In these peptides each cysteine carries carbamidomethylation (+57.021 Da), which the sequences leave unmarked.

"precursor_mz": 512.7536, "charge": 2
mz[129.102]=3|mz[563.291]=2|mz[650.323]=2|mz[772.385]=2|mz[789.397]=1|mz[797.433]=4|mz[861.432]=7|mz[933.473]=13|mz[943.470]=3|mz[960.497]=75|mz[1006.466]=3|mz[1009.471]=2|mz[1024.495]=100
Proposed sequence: M(+15.99)ARSPGRAY 0.90
Modifications: oxidation on M1
Formula: C42H69N15O13S
Monoisotopic mass: 1023.4920 Da
Precursor mass error: +0.6 ppm
Precursor neutral mass: 1023.493 Da
What each peak is:
563.29,y5
650.32,y6
772.39,b7
789.40,y7-NH3
1024.50,prec

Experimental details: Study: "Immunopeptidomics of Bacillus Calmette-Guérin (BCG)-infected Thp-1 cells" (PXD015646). The analysis was done without digesting the sample with a protease. Measured on Orbitrap Fusion Lumos.